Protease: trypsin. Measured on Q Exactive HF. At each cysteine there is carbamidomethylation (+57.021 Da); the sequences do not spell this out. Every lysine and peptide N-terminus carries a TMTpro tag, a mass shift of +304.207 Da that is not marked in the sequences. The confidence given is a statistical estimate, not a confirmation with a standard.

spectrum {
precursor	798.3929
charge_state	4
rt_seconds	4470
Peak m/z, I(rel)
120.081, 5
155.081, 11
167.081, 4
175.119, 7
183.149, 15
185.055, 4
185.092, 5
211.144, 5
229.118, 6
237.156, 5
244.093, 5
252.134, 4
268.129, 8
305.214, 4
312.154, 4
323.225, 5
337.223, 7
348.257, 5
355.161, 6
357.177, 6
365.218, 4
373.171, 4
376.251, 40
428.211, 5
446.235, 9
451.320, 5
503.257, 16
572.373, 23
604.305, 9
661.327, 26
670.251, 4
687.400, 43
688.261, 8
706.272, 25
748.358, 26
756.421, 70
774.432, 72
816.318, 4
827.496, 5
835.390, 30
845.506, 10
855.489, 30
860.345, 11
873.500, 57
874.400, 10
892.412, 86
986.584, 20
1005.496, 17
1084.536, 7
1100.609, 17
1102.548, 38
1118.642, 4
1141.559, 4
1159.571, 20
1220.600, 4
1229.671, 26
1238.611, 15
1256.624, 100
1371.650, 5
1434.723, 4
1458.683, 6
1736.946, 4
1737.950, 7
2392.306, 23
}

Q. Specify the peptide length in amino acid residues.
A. The peptide has 30 residues.

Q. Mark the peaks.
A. 155.081 is PG internal, 167.081 is PS-H2O internal, 175.119 is y_1+, 183.149 is PL-CO internal, 185.092 is PS internal, 211.144 is PL internal, 229.118 is LD internal, 244.093 is DQ internal, 252.134 is y_5++, 305.214 is intact tag, 312.154 is PVD internal, 348.257 is a_1+, 357.177 is LDQ internal, 365.218 is PGPL internal, 373.171 is PSTS internal, 376.251 is b_1+, 446.235 is y_4+, 503.257 is y_5+, 572.373 is b_3+, 604.305 is y_6+, 661.327 is y_7+, 687.400 is b_4+, 748.358 is y_8+, 756.421 is b_5-H2O+, 774.432 is b_5+, 835.390 is y_9+, 845.506 is a_6+, 855.489 is b_6-H2O+, 873.500 is b_6+, 874.400 is y_10-H2O+, 892.412 is y_10+, 986.584 is b_7+, 1005.496 is y_11+, 1084.536 is y_12-H2O+, 1102.548 is y_12+, 1141.559 is y_13-H2O+, 1159.571 is y_13+, 1229.671 is b_9+, 1238.611 is y_14-H2O+, 1256.624 is y_14+, 1371.650 is y_15+, 1458.683 is y_16+

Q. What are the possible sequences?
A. APVDSVLDQPSTSMSDPGPLGSSGTGPSSR
Assignment confidence: 99%

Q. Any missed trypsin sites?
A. There are none.